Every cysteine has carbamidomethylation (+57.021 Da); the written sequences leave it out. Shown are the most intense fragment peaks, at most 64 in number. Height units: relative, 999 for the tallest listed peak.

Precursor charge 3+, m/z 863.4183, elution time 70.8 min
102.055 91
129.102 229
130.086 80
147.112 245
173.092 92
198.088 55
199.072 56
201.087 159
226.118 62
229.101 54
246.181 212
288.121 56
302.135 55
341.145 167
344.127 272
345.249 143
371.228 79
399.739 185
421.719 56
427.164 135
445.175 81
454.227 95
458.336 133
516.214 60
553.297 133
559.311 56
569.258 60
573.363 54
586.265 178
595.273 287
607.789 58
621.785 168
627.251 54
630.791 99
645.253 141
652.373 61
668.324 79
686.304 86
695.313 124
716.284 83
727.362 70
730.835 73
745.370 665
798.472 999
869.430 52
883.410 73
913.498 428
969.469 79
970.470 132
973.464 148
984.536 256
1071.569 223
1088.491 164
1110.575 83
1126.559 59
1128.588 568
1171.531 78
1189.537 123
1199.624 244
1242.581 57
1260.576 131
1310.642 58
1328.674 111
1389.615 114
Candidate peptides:
1. KLESTGEPMDTAEAGSADPQDLVVK | 0.99
Precursor error: +0.3 ppm; Matched intensity: 88%; Cleavages seen: 19 of 24; From protein: Uncharacterized protein (AXG93_3903s1030, A0A176VSN3); Location: 67-91; Neutral mass: 2587.233 Da
Interpreted peaks:
- 798.47: y7
- 745.37: b7
- 1128.59: y11
- 913.50: y8
- 595.27: b11^2
- 344.13: int(PMD)
- 984.54: y9
- 147.11: y1
- 1199.62: y12
- 129.10: y1-H2O
- 1071.57: y10
- 246.18: y2
- 399.74: y7^2
- 586.27: b11-H2O^2
- 621.79: b12-H2O^2
- 341.15: int(DPQ)
- 1088.49: b10
- 201.09: int(AE)
- 973.46: b9
- 345.25: y3
- 645.25: int(PMDTAE)
- 458.34: y4
- 553.30: int(PQDLV)
- 1260.58: b12
- 695.31: b13^2
- 1189.54: b11
- 1389.62: b13
- 1328.67: y13
- 630.79: b12^2
- 454.23: int(PQDL)
- 173.09: int(TA)
- 102.06: E immonium
- 686.30: b13-H2O^2
- 1110.58: y11-H2O
- 445.18: int(PMDT)
- 130.09: y1-NH3
- 371.23: b3
- 1171.53: b11-H2O
- 730.84: b14^2
- 727.36: b7-H2O
- 226.12: int(PQ)
- 516.21: int(PMDTA)
- 288.12: int(TGE)
- 559.31: b5
- 421.72: b8^2
- 302.14: int(TAE)
- 573.36: y5
- 229.10: int(PM)

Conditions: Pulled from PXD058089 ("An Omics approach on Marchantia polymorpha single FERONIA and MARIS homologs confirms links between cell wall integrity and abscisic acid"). Material from Marchantia polymorpha was analysed. Recorded for this sample: run type: fraction series; material: thallus with rhizoids; pooled conditions: Tak-1, Tak-2, Mpfer-1, Mpmri-1; extract: strong cation exchange fractionation; fraction: SCX fraction 5. Peptides were produced with trypsin as the protease. Acquisition details: instrument Q Exactive Plus, fragmentation HCD.